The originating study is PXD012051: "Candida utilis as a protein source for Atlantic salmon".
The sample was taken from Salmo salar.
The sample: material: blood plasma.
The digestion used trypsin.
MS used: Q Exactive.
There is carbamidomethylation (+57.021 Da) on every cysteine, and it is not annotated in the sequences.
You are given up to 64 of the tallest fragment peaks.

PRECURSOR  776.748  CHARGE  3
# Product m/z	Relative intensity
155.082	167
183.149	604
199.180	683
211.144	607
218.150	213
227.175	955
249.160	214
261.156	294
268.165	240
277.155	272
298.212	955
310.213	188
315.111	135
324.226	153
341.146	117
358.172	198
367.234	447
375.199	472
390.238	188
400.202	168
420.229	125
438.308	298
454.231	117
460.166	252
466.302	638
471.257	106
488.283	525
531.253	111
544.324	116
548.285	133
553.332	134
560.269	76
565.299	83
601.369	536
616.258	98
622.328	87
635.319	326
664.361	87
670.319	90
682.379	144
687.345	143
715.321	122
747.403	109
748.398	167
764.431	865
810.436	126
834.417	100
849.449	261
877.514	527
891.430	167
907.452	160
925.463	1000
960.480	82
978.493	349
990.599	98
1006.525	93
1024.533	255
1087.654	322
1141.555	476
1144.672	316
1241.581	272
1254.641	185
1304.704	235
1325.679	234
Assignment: PLVGVSEQDVCGPLLYLLNNK (0.99)
Theoretical neutral mass: 2327.2195 Da
Backbone bonds with an ion: 18 of 20
Taxon: Salmo salar
Residues the ladder does not order: P1-L2, N20-K21
Fragment annotation: b(9) = 925.463; internal LL = 227.175; y(6) = 764.431; internal LL-28 = 199.180; b(5) = 466.302; b(2) = 211.144; a(2) = 183.149; y(5) = 601.369; y(7) = 877.514; y(4) = 488.283; y(3) = 375.199; b(4) = 367.234; y(9) = 1087.654; y(10) = 1144.672; a(5) = 438.308; y(2) = 261.156; internal LY = 277.155; b(12) = 1241.581; b(10) = 1024.533; internal SEQD = 460.166; internal GPL = 268.165; y(11) = 1304.704; internal LY-28 = 249.160; y(3)-17 = 358.172; b(3) = 310.213; internal LLY = 390.238; internal GP = 155.082; b(9)-18 = 907.452; internal PLL = 324.226; b(7) = 682.379; internal CGP = 315.111; b(6) = 553.332; b(8) = 810.436; y(9)^2 = 544.324; y(6)-17 = 747.403; y(4)-17 = 471.257; y(8) = 990.599; b(10)-18 = 1006.525; b(7)-18 = 664.361